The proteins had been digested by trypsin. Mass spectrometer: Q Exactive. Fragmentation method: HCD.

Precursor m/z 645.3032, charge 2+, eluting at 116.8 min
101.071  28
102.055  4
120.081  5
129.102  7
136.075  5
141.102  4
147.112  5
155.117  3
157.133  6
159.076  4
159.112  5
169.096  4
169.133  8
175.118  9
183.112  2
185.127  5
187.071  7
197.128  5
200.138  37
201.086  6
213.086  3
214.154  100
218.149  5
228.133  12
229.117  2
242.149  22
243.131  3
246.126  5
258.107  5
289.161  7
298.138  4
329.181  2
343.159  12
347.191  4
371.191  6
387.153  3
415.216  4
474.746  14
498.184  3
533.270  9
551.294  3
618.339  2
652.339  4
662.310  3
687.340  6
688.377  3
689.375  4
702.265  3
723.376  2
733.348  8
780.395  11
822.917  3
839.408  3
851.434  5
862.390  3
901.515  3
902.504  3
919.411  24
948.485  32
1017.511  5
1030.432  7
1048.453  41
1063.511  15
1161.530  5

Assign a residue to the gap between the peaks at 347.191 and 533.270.
The observed gap, 186.079, agrees with the residue mass of tryptophan (W), 186.079.

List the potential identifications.
[Carbamidomethyl]-ALEGEAEWEAK, 85%; or anything else, 15%

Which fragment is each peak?
ion	m/z
a1+	101.07
imm(E)	102.06
y1-H2O+	129.10
y1+	147.11
internal EG-CO	159.08
internal EG	187.07
y2-H2O+	200.14
internal EA	201.09
a2+	214.15
y2+	218.15
b2+	242.15
internal LE	243.13
internal GEA	258.11
y3-H2O+	329.18
y3+	347.19
b3+	371.19
y4+	533.27
y5+	662.31
y6+	733.35
y7+	862.39
y8+	919.41
y9+	1048.45
y10+	1161.53

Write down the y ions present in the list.
y1, y2, y3, y4, y5, y6, y7, y8, y9 and y10.

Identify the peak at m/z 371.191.
m/z: 371.191 | Ion: b3+ | Description: the first 3 residues (ALE), charge 1+

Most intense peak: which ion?
m/z 214.154 corresponds to a2+, i.e. the first 2 residues (AL), charge 1+, minus CO.